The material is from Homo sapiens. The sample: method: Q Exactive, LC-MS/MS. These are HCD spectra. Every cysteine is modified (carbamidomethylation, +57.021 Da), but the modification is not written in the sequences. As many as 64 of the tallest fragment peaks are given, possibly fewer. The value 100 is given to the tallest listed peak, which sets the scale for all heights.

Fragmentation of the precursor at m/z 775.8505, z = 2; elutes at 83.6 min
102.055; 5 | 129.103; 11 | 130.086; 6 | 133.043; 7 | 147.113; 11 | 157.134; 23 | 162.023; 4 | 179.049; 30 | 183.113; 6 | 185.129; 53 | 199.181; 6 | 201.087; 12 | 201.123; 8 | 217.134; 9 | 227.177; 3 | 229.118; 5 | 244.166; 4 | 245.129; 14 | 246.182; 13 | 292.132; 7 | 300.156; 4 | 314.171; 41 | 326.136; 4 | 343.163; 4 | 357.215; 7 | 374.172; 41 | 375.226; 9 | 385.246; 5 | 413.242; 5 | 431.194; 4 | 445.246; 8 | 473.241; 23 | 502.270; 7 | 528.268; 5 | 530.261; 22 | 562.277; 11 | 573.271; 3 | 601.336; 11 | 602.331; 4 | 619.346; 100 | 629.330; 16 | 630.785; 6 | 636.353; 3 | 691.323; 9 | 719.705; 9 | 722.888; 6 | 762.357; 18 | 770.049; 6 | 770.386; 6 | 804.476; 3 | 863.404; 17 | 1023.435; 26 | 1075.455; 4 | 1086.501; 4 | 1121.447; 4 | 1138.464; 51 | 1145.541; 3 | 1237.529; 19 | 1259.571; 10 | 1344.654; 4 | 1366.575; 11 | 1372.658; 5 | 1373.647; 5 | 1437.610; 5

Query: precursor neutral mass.
Mass (neutral) 1549.686 Da, computed as (m/z − 1.00728) × 2.

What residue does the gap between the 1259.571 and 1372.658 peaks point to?
Between the peaks lies a gap of 113.087, matching leucine or isoleucine (L/I), for which the residue mass is 113.084.

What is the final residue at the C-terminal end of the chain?
Cysteine, written C.

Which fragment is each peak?
179.05  y1 +C
292.13  y2 +I
562.28  y4 +RN
691.32  y5 +E
762.36  y6 +A
863.40  y7 +T
1023.44  y8 +C
1138.46  y9 +D
1237.53  y10 +V
1366.58  y11 +E
1437.61  y12 +A
185.13  b2 +IA
314.17  b3 +E
413.24  b4 +V
528.27  b5 +D
573.27  b10(2+)
1259.57  b11 +N
1372.66  b12 +I
1121.45  y9-NH3
157.13  a2
385.25  a4
1344.65  a12
201.09  internal-AE
201.12  internal-EV-CO
229.12  internal-EV
300.16  internal-AEV
102.06  E immonium
133.04  C(cam) immonium

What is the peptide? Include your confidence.
#1 IAEVDCTAERNIC [99%]